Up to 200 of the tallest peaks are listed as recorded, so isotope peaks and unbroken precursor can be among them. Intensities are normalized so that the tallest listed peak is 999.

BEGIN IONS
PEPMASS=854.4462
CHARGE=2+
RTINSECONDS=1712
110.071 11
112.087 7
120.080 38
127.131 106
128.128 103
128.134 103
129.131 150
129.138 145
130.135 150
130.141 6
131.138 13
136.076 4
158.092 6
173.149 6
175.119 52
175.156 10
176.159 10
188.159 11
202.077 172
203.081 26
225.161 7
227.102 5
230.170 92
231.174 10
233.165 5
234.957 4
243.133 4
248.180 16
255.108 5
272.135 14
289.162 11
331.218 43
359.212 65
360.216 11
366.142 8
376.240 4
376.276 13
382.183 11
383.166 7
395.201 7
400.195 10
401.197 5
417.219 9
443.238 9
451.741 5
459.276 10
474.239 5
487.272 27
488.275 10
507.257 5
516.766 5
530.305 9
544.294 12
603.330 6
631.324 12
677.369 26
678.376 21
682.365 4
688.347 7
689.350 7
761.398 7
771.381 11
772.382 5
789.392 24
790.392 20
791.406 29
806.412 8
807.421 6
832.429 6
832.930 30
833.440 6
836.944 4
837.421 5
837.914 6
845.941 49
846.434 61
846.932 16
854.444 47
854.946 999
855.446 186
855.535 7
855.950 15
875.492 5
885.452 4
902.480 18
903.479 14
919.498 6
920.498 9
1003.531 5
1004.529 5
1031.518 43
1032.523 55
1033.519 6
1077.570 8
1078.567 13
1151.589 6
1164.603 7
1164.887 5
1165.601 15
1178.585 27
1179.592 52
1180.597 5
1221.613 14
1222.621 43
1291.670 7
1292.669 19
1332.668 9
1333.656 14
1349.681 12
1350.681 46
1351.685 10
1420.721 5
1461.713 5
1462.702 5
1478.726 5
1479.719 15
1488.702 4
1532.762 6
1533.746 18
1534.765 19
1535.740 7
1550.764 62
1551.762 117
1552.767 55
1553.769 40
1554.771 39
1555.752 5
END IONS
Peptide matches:
  (tmt)-EQGSGTLEFIQNR [0.99]
PTMs: a TMT 6/10/11-plex tag on the N-terminus | Formula: C70[13C]4H119N20[15N]O25 | Calculated monoisotopic mass: 1706.8791 Da | Error: -0.7 ppm | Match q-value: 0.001 | Observed mass: 1706.878 Da
Explained peaks:
- imm(R-NH3), 112.087
- imm(F), 120.080
- tag reporter, 127.131
- tag reporter, 128.128
- tag reporter, 128.134
- tag reporter, 129.131
- tag reporter, 129.138
- tag reporter, 130.135
- tag reporter, 130.141
- tag reporter, 131.138
- y1-NH3+, 158.092
- y1+, 175.119
- whole tag, 230.170
- whole tag 13C, 231.174
- y2-NH3+, 272.135
- y2+, 289.162
- a1+, 331.218
- b1+, 359.212
- b1+ 13C, 360.216
- y6-NH3++, 395.201
- y3-NH3+, 400.195
- y3-NH3+ 13C, 401.197
- y3+, 417.219
- y7-NH3++, 451.741
- a2+, 459.276
- b2+, 487.272
- b2+ 13C, 488.275
- y4+, 530.305
- b3+, 544.294
- a4+, 603.330
- b4+, 631.324
- y5+, 677.369
- y5+ 13C, 678.376
- b5+, 688.347
- a6+, 761.398
- b6-H2O+, 771.381
- b6-H2O+ 13C, 772.382
- b6+, 789.392
- b6+ 13C, 790.392
- y6+, 806.412
- y6+ 13C, 807.421
- parent-NH3++, 845.941
- parent++, 854.444
- b7-NH3+, 885.452
- b7+, 902.480
- b7+ 13C, 903.479
- y7+, 919.498
- y8-NH3+, 1003.531
- y8-NH3+ 13C, 1004.529
- b8+, 1031.518
- b8+ 13C, 1032.523
- b8+ 13C2, 1033.519
- y9+, 1077.570
- y10+, 1164.603
- b9+, 1178.585
- y11+, 1221.613
- b10+, 1291.670
- y12-NH3+, 1332.668
- y12+, 1349.681

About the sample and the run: Organism(s): Chryseobacterium sp. P567. Recorded for this sample: strain: WX1; material: cells; time: 24 h; medium: doxycycline degradation medium. Enzyme: trypsin. Spectra were acquired by HCD fragmentation; the instrument was Orbitrap Exploris 480.